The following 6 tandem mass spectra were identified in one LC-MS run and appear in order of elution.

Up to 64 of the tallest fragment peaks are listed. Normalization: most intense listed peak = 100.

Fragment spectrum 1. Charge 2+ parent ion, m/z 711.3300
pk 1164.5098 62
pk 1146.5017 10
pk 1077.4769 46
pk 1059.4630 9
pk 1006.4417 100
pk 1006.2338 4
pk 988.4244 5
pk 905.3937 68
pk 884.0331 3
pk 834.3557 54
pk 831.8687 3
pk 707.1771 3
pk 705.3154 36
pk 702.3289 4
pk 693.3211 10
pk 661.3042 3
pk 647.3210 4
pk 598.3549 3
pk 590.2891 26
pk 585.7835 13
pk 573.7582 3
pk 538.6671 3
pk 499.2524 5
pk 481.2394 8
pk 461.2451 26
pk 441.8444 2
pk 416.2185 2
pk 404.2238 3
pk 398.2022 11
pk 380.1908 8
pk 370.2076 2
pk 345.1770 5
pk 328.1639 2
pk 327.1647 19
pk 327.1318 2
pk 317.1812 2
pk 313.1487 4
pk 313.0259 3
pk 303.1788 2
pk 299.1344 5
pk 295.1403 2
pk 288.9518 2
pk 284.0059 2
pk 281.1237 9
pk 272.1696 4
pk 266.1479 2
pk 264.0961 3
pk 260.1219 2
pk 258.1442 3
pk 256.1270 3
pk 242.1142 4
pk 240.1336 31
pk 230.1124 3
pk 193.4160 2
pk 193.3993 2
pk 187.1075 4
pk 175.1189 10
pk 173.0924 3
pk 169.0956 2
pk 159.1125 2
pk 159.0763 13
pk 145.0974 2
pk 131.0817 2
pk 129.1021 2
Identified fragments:
mz,ion
131.0817,int(GT-CO)
145.0974,int(TA-CO)
159.0763,int(GT)
159.1125,int(VS-CO)
169.0956,int(VS-H2O)
173.0924,int(TA)
175.1189,y1
187.1075,int(VS)
230.1124,b2
299.1344,b3-H2O
303.1788,y2
398.2022,b4-H2O
404.2238,y3
416.2185,b4
461.2451,y4
499.2524,b5-H2O
590.2891,y5
702.3289,precursor-H2O^2+
705.3154,y6
834.3557,y7
905.3937,y8
988.4244,y9-H2O
1006.4417,y9
Best hit: (carb)-SVSVTAEDEGTQR
Estimated confidence: very high

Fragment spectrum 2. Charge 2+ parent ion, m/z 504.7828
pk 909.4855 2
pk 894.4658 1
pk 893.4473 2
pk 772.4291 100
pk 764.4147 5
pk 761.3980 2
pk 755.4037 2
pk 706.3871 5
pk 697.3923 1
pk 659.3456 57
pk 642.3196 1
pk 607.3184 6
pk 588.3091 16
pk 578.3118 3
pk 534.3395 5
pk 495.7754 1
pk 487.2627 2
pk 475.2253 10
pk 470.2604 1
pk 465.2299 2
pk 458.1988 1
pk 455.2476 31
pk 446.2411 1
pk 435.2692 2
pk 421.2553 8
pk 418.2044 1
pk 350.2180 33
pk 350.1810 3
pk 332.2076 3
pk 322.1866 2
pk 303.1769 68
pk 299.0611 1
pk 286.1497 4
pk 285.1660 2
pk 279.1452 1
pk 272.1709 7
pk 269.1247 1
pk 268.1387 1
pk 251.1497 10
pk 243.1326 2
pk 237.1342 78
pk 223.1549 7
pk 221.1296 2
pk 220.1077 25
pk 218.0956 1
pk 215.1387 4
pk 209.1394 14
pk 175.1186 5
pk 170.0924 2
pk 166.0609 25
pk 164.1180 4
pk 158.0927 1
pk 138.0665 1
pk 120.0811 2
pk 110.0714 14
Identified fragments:
mz,ion
110.0714,Imm-H
158.0927,y1-NH3
175.1186,y1
209.1394,a2
223.1549,int(HL-CO)
237.1342,b2
251.1497,int(HL)
285.1660,y2-H2O
286.1497,y2-NH3
303.1769,y2
322.1866,int(HLA)
332.2076,b3-H2O
350.2180,b3
418.2044,y3
421.2553,b4
435.2692,int(HLAL)
446.2411,y8-H2O^2+
455.2476,y8^2+
458.1988,y4-NH3
475.2253,y4
495.7754,precursor-H2O^2+
534.3395,b5
588.3091,y5
642.3196,y6-NH3
659.3456,y6
706.3871,b7
755.4037,y7-NH3
772.4291,y7
909.4855,y8
Best hit: VHLALGDQR
Estimated confidence: very high

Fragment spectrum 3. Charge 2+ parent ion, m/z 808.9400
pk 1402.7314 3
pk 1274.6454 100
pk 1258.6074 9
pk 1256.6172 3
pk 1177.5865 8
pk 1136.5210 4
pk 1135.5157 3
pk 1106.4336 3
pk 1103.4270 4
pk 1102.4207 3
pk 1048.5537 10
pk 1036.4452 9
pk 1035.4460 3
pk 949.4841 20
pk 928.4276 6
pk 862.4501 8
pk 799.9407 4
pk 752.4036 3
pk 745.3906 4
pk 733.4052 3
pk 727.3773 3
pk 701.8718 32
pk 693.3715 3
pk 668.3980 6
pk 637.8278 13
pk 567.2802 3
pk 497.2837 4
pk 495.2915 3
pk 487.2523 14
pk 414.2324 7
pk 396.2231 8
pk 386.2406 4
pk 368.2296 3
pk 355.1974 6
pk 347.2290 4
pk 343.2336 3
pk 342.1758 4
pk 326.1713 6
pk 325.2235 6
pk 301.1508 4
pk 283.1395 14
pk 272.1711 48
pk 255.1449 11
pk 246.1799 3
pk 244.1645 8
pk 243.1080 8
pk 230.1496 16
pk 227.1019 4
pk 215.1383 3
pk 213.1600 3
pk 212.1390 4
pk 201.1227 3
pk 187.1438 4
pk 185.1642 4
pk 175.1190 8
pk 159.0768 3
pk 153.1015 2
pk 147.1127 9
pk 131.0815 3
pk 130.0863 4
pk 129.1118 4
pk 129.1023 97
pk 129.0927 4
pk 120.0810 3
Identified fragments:
mz,ion
129.1023,y1-H2O
130.0863,y1-NH3
131.0815,int(GT-CO)
147.1127,y1
159.0768,int(GT)
187.1438,a2
201.1227,int(VT)
212.1390,int(TK-H2O)
215.1383,b2
227.1019,int(PE)
230.1496,int(TK)
246.1799,y2
325.2235,b3-H2O
326.1713,int(PEV)
343.2336,b3
347.2290,y3
355.1974,int(KPE)
637.8278,y12^2+
668.3980,b6
701.8718,y13^2+
727.3773,b14-NH3^2+
733.4052,y7
752.4036,y14^2+
799.9407,precursor-H2O^2+
862.4501,y8
949.4841,y9
1048.5537,y10
1177.5865,y11
1274.6454,y12
1402.7314,y13
Best hit: LTKPEVSEGTEVTVK
Estimated confidence: very high

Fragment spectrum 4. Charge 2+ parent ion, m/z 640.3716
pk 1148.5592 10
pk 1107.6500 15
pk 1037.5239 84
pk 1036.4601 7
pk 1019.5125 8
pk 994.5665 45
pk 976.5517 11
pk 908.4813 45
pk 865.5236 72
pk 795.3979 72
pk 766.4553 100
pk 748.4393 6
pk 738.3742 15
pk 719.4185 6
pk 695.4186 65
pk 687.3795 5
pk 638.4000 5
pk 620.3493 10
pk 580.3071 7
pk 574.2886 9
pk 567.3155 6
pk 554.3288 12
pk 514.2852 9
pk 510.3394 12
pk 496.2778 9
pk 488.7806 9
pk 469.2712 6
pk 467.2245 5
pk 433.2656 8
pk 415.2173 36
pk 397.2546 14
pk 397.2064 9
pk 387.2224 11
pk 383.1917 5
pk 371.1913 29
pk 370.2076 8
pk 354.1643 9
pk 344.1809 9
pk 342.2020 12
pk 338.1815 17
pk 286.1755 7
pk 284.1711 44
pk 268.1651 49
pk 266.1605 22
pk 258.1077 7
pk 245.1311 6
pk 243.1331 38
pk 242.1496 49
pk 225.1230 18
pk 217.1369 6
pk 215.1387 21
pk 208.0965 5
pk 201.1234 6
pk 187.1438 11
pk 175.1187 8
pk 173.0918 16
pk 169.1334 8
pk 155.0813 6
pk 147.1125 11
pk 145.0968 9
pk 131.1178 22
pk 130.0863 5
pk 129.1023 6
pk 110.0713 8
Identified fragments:
mz,ion
110.0713,Imm-H
129.1023,y1-H2O
130.0863,y1-NH3
145.0968,a2
147.1125,y1
155.0813,b2-H2O
173.0918,b2
187.1438,int(TL-CO)
215.1387,int(TL)
225.1230,int(LE-H2O)
242.1496,int(QL)
243.1331,int(LE)
266.1605,y2-H2O
268.1651,b3-H2O
284.1711,y2
286.1755,b3
342.2020,int(LEV)
344.1809,int(TLE)
370.2076,int(AGQL)
387.2224,a4
397.2064,b4-H2O
397.2546,y3
415.2173,b4
433.2656,y8^2+
488.7806,y9-H2O^2+
496.2778,b5-H2O
510.3394,y4
514.2852,b5
554.3288,y10^2+
567.3155,b11^2+
638.4000,y5
695.4186,y6
766.4553,y7
865.5236,y8
976.5517,y9-H2O
994.5665,y9
1107.6500,y10
Best hit: ATLEVAGQLIHK
Estimated confidence: very high

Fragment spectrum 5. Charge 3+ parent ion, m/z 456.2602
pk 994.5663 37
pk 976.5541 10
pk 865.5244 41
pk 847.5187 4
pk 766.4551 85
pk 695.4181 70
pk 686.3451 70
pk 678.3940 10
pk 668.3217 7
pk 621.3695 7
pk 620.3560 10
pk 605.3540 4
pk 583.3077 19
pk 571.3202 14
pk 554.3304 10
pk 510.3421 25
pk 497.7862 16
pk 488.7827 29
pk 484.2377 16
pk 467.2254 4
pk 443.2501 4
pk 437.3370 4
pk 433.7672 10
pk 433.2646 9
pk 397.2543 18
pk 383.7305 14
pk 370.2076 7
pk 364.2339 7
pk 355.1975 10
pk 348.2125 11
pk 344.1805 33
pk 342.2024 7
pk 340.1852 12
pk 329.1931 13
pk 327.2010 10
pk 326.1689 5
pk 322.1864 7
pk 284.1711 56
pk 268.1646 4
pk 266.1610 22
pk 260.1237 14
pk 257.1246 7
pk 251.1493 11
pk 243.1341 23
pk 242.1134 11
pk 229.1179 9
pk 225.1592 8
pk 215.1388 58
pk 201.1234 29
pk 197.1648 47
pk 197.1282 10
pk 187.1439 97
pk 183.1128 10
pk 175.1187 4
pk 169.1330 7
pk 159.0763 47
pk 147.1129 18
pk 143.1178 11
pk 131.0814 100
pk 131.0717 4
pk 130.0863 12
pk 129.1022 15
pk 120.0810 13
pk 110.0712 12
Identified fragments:
mz,ion
110.0712,Imm-H
129.1022,y1-H2O
130.0863,y1-NH3
131.0814,a2
147.1129,y1
159.0763,b2
187.1439,int(TL-CO)
197.1282,int(TL-H2O)
201.1234,int(EV-CO)
215.1388,int(TL)
229.1179,int(EV)
242.1134,b3-H2O
243.1341,int(LE)
251.1493,int(IH)
257.1246,int(AGQ)
260.1237,b3
266.1610,y2-H2O
284.1711,y2
326.1689,int(TLE-H2O)
342.2024,int(LEV)
344.1805,int(TLE)
348.2125,y6^2+
355.1975,b4-H2O
364.2339,int(LIH)
370.2076,int(AGQL)
383.7305,y7^2+
397.2543,y3
433.2646,y8^2+
443.2501,int(TLEV)
484.2377,b5-H2O
488.7827,y9-H2O^2+
497.7862,y9^2+
510.3421,y4
554.3304,y10^2+
583.3077,b6-H2O
621.3695,y5-NH3
678.3940,y6-NH3
695.4181,y6
766.4551,y7
865.5244,y8
976.5541,y9-H2O
994.5663,y9
Best hit: SATLEVAGQLIHK
Estimated confidence: very high

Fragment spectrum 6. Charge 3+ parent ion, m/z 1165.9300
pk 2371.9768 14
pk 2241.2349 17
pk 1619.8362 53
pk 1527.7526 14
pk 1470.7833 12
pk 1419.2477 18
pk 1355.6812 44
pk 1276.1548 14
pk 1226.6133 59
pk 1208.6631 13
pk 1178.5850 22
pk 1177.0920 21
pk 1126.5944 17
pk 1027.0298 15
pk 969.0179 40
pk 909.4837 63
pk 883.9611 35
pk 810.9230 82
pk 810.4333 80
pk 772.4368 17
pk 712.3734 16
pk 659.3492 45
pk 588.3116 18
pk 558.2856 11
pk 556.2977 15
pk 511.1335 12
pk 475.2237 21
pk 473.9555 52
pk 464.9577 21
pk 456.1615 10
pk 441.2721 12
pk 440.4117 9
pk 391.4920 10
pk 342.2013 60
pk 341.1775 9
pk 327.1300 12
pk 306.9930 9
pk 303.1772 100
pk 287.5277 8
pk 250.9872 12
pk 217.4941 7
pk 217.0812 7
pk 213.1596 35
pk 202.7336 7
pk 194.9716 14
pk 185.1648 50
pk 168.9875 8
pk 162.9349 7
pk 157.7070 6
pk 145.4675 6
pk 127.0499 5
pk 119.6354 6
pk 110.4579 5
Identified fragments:
mz,ion
303.1772,y2
475.2237,y4
588.3116,y5
659.3492,y6
712.3734,y13^2+
772.4368,y7
810.4333,y15^2+
883.9611,y16^2+
909.4837,y8
969.0179,y18^2+
1126.5944,y21^2+
1619.8362,y15
Best hit: (ac)-LEVDTQGTVVC(cam)SLDGLFPVSEAQVHLALGDQR
Estimated confidence: high

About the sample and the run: Sample species: Homo sapiens. Fragmentation technique: HCD.